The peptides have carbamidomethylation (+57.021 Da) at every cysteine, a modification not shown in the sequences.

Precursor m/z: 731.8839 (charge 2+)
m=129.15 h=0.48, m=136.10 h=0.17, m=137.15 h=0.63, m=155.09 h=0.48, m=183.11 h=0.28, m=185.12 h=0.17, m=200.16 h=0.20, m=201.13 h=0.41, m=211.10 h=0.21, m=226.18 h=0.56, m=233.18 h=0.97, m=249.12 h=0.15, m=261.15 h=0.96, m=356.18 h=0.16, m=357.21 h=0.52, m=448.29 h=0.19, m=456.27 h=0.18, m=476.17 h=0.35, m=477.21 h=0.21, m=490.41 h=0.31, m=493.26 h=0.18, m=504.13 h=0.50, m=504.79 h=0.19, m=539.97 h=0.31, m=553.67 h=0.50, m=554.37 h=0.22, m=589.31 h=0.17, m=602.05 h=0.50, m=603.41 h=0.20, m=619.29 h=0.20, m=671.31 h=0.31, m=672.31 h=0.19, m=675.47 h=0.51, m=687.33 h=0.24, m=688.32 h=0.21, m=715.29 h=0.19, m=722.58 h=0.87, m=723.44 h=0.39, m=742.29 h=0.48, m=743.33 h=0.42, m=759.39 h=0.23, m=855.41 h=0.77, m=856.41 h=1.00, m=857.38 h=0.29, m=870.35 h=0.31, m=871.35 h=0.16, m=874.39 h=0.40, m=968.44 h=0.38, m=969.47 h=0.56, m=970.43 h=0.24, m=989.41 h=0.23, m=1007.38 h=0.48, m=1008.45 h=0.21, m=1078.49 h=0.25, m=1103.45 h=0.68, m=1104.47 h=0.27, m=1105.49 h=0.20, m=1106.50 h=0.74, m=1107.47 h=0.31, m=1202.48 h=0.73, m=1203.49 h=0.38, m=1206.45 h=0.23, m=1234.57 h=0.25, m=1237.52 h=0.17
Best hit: IFVNDDR[+10.0083]HVMAK[+8.0142]
Est. probability: 0.99
Formula: C51[13C]12H101N13[15N]6O18S; Share of listed intensity explained: 52%; Protein: Interleukin enhancer-binding factor 3 (ILF3, Q12906); Organism: Homo sapiens; Measured neutral mass: 1461.753 Da; Order taken from the database: none
Peaks accounted for: 137.15 y1-H2O, 155.09 y1, 226.18 y2, 233.18 a2, 261.15 b2, 357.21 y3, 456.27 y4 or b4-H2O, 589.31 b5, 602.05 y10^2+, 619.29 b10^2+, 675.47 y11^2+, 687.33 b6-NH3, 722.58 p-H2O^2+, 759.39 y6, 870.35 b7, 871.35 b7 M+1, 874.39 y7, 989.41 y8, 1007.38 b8, 1008.45 b8 M+1, 1078.49 a9, 1103.45 y9, 1104.47 y9 M+1, 1106.50 b9, 1107.47 b9 M+1, 1202.48 y10, 1203.49 y10 M+1, 1237.52 b10

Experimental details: The sample comes from Homo sapiens. Spectra from Orbitrap Fusion. Fragment m/z values are accurate only to about 0.5.